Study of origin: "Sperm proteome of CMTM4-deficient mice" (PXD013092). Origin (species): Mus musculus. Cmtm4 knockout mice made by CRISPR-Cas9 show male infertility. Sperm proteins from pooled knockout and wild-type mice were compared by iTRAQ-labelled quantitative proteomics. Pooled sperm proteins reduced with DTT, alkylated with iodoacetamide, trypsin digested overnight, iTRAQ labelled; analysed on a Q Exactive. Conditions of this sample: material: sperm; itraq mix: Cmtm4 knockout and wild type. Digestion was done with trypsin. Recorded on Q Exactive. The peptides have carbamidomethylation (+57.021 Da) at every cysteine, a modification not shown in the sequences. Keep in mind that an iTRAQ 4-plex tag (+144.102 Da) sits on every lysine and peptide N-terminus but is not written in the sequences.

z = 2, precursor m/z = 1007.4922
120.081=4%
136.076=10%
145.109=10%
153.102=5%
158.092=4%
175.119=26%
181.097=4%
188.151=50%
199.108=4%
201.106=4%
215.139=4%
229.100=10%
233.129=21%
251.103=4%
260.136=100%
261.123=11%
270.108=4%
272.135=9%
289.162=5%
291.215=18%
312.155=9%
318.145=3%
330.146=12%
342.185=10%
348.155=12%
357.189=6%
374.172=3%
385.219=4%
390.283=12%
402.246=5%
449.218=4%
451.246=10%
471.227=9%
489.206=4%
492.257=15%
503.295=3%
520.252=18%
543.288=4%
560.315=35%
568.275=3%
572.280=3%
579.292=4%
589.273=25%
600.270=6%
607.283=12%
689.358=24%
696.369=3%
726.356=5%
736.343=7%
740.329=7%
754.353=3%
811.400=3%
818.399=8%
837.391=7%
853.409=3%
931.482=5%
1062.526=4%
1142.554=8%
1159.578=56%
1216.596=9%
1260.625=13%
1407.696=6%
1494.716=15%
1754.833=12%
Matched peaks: 120.081 imm(F); 136.076 imm(Y); 145.109 tag ion; 158.092 y1-NH3; 175.119 y1; 181.097 internal TP-H2O; 199.108 internal TP; 201.106 internal PM-CO; 215.139 internal TL; 229.100 internal PM; 233.129 internal PY-CO; 251.103 internal YS; 260.136 b1; 261.123 internal PY; 272.135 y2-NH3; 289.162 y2; 330.146 internal TPM; 342.185 internal PML; 348.155 internal PYS; 357.189 b2; 374.172 internal MLE; 385.219 y3-NH3; 402.246 y3; 471.227 internal PMLE; 492.257 a3; 503.295 y4; 520.252 b3; 543.288 y5-NH3; 560.315 y5; 579.292 a4; 589.273 b4-H2O; 600.270 internal PMLEE; 607.283 b4; 689.358 y6; 726.356 a5; 736.343 b5-H2O; 754.353 b5; 818.399 y7; 837.391 b6-H2O; 931.482 y8; 1062.526 y9; 1142.554 y10-NH3; 1159.578 y10; 1260.625 y11; 1407.696 y12; 1494.716 y13; 1754.833 y15
Ranking: {"DPYSFTPMLEEGTLNR": "high"}
PTMs: only the fixed ones
Elemental formula: C86[13C]3H136N21[15N]O29S
Precursor mass error: +3.1 ppm
Bonds covered: 15 of 15
Organism: Mus musculus
Neutral mass: 2012.970 Da
Order not shown by the fragments: none